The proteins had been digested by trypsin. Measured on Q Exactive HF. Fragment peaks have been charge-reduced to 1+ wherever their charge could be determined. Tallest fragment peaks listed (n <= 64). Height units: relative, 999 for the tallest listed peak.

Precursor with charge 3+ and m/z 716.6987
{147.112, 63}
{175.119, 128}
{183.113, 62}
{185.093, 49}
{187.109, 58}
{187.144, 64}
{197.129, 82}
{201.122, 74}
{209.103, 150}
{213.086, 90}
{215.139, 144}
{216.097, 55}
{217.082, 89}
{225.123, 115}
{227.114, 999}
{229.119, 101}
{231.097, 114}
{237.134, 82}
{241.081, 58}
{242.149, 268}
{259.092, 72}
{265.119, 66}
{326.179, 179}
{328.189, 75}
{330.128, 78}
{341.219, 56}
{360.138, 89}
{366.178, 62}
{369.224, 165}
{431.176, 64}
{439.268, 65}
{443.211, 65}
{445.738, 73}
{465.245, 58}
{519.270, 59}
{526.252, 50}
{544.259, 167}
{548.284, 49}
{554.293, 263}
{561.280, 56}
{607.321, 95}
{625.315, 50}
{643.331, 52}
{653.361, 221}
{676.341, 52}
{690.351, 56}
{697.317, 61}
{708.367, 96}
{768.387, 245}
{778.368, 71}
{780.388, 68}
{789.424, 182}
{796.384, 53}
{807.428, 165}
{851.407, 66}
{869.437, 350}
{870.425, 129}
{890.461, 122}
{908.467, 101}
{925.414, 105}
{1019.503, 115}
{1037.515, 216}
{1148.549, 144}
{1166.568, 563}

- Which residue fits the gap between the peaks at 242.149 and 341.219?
  Delta = 99.070; match: valine (V) (residue mass 99.068).

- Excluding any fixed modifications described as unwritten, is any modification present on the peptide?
  Negative.

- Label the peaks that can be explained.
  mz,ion
227.114,y2
1166.568,b10
869.437,y8
242.149,b2
554.293,y5
768.387,y7
653.361,y6
1037.515,b9
789.424,b7-H2O
326.179,y3
807.428,b7
209.103,y2-H2O
215.139,internal IT
1148.549,b10-H2O
890.461,b8-H2O
1019.503,b9-H2O
225.123,b2-NH3
231.097,internal TE
229.119,internal VE
708.367,b6
607.321,b5
213.086,internal TE-H2O
217.082,internal TD
360.138,internal TEE
237.134,internal VH
197.129,internal IT-H2O
330.128,internal DVD
328.189,internal VDL
201.122,internal TV
445.738,b8-H2O 2+
259.092,internal EE
443.211,internal DVDL
439.268,y4
431.176,internal TDVD
187.144,internal IT-CO
183.113,internal TV-H2O
366.178,internal VEH
519.270,b9 2+
465.245,internal DLVH
241.081,internal EE-H2O
690.351,b6-H2O
341.219,b3

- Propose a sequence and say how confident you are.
  LQVEHTVTEEITDVDLVHA [almost certain, 99%]

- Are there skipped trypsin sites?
  No site was missed.

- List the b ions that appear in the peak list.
  b2, b3, b5, b6, b7, b9 and b10.

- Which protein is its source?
  Pyruvate carboxylase, mitochondrial (PC, P11498), residues 329 to 347.